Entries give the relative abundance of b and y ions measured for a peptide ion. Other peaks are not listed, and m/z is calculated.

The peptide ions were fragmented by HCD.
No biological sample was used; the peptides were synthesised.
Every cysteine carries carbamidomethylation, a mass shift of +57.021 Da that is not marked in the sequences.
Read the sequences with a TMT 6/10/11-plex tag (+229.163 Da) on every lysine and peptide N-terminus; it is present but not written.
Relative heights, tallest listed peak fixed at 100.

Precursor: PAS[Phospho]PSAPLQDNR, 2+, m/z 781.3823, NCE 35
[175.119,22] <y(1)>|[289.162,100] <y(2)>|[327.223,3] <b(1)>|[398.260,24] <b(2)>|[404.189,5] <y(3)>
[532.247,4] <y(4)>|[813.421,10] <y(7)>|[820.380,2] <b(6)>|[900.453,3] <y(8)>|[997.506,54] <y(9)>

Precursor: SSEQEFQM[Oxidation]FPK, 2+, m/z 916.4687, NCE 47
[317.202,61] <b(1)>|[376.276,37] <y(1)>|[404.234,41] <b(2)>|[473.328,100] <y(2)>|[533.277,77] <b(3)>
[620.397,10] <y(3)>|[661.335,62] <b(4)>|[790.378,71] <b(5)>|[937.446,22] <b(6)>|[1065.505,15] <b(7)>

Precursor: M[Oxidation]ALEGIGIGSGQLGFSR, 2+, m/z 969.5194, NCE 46
[175.119,100] <y(1)>|[262.151,23] <y(2)>|[377.206,41] <b(1)>|[409.219,12] <y(3)>|[448.243,21] <b(2)>
[466.241,33] <y(4)>|[561.327,8] <b(3)>|[579.325,23] <y(5)>|[690.369,14] <b(4)>|[707.383,7] <y(6)>
[747.391,18] <b(5)>|[764.405,27] <y(7)>|[851.437,11] <y(8)>|[860.475,4] <b(6)>|[908.458,21] <y(9)>
[917.496,9] <b(7)>|[1021.543,7] <y(10)>|[1078.564,23] <y(11)>|[1174.634,2] <b(10)>|[1191.648,5] <y(12)>
[1231.655,3] <b(11)>|[1248.670,26] <y(13)>|[1359.714,3] <b(12)>|[1377.712,6] <y(14)>|[1490.796,4] <y(15)>
[1561.833,6] <y(16)>

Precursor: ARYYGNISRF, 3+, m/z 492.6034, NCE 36
[166.086,12] <y(1)>|[229.158,28] <b(2)^2>|[301.207,11] <b(1)>|[310.690,4] <b(3)^2>|[322.187,5] <y(2)>
[409.219,32] <y(3)>|[420.732,7] <b(5)^2>|[457.308,3] <b(2)>|[477.753,100] <b(6)^2>|[522.303,22] <y(4)>
[534.295,25] <b(7)^2>|[577.811,36] <b(8)^2>|[588.301,11] <y(9)^2>|[636.346,24] <y(5)>|[693.368,64] <y(6)>
[840.457,6] <b(5)>|[856.431,25] <y(7)>|[954.500,22] <b(6)>|[1019.495,15] <y(8)>

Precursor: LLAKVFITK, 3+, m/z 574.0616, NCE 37
[343.254,83] <b(1)>|[376.276,83] <y(1)>|[442.820,50] <b(4)^2>|[456.338,33] <b(2)>|[477.323,67] <y(2)>
[492.355,67] <b(5)^2>|[527.375,17] <b(3)>|[565.889,100] <b(6)^2>|[590.407,50] <y(3)>|[597.405,33] <y(6)^2>
[622.431,50] <b(7)^2>|[632.923,67] <y(7)^2>|[672.955,17] <b(8)^2>|[689.465,83] <y(8)^2>|[737.476,67] <y(4)>
[836.544,33] <y(5)>